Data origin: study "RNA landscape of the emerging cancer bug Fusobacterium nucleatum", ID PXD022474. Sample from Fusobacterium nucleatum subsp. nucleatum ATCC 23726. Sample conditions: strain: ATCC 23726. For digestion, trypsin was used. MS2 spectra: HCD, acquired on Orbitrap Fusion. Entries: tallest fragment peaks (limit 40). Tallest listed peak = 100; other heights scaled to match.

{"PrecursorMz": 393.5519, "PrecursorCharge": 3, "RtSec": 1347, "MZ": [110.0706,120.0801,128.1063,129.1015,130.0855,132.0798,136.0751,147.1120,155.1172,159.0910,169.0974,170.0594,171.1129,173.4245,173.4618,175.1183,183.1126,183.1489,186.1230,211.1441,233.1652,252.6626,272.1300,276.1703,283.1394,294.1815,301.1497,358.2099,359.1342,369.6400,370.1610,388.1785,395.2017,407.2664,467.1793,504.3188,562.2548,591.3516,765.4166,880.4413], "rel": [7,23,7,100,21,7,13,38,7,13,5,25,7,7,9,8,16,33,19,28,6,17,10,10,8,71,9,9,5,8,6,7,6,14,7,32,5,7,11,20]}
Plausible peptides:
1) IGKDSSSPIFK (prob. 99%)
Modified residues: none
Calculated monoisotopic mass: 1177.6343 Da
Bond coverage: 8 of 10
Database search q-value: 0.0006
Source protein: Outer membrane autotransporter barrel domain protein (HMPREF0397_1639, D5REK4)
Protein's organism: Fusobacterium nucleatum
Measured neutral mass: 1177.634 Da
Stretches of unproven order: I1-G2
Interpreted peaks:
mz,ion
120.08,immonium F
129.10,y1-H2O
130.09,y1-NH3
147.11,y1
171.11,b2
252.66,y4^2
276.17,y2-H2O
294.18,y2
301.15,internal-GKD
358.21,internal-PIF
407.27,y3
504.32,y4
591.35,y5
765.42,y7
880.44,y8